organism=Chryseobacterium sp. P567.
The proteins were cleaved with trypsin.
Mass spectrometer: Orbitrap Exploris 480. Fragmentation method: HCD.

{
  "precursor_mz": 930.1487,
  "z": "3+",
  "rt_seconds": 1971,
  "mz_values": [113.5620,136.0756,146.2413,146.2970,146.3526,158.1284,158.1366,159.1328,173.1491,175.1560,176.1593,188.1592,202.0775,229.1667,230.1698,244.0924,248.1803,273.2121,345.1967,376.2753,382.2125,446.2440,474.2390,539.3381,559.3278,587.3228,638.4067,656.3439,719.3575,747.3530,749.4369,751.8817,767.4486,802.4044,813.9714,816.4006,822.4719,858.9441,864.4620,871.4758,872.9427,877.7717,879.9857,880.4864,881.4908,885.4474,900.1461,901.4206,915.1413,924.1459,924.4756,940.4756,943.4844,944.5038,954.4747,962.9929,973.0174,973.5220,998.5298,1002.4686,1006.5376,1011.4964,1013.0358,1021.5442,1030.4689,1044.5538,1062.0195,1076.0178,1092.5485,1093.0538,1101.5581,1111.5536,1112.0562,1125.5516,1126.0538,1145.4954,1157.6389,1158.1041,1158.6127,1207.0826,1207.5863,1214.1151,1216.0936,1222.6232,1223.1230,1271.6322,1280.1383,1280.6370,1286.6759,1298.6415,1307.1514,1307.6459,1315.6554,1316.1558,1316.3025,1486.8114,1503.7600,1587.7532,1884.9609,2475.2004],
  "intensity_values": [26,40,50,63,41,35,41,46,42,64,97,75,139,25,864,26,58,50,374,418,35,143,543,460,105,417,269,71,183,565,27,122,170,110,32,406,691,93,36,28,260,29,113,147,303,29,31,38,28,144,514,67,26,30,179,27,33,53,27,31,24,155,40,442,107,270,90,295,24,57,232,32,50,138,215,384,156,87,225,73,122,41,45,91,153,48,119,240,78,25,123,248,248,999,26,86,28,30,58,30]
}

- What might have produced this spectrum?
  [TMT6plex]-DEIC[Carbamidomethyl]PGEDK[TMT6plex]ELYNEVYK[TMT6plex] - 99%

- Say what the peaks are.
  136.0756: Imm-Y
230.1698: whole tag
244.0924: int. NE
345.1967: b1
376.2753: y1
446.2440: a2
474.2390: b2
539.3381: y2
559.3278: a3
587.3228: b3
638.4067: y3
719.3575: a4
747.3530: b4
749.4369: y4-H2O
751.8817: b9²⁺
767.4486: y4
816.4006: b10²⁺
822.4719: y9²⁺
864.4620: y5-NH3
871.4758: y10-NH3²⁺
872.9427: b11²⁺
879.9857: y10²⁺
880.4864: y10²⁺+i
881.4908: y5
885.4474: int. PGEDK[TMT6plex]E
901.4206: b6
924.1459: parent-H2O³⁺
924.4756: parent-NH3³⁺
944.5038: y11²⁺
954.4747: b12²⁺
973.0174: y12²⁺
973.5220: y12²⁺+i
1002.4686: a7
1011.4964: b13²⁺
1013.0358: y13-NH3²⁺
1021.5442: y13²⁺
1030.4689: b7
1044.5538: y6
1076.0178: b14²⁺
1092.5485: y14-H2O²⁺
1093.0538: y14-NH3²⁺
1101.5581: y14²⁺
1125.5516: b15²⁺
1126.0538: b15²⁺+i
1145.4954: b8
1157.6389: y7
1158.1041: y15²⁺
1158.6127: y15²⁺+i
1207.0826: b16²⁺
1207.5863: b16²⁺+i
1214.1151: y16-NH3²⁺
1222.6232: y16²⁺
1223.1230: y16²⁺+i
1286.6759: y8

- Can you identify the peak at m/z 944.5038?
  m/z 944.5038 represents y11²⁺, namely the last 11 residues (EDKELYNEVYK), charge 2+.

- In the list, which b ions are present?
  b1, b2, b3, b4, b6, b7, b8, b9, b10, b11, b12, b13, b14, b15 and b16.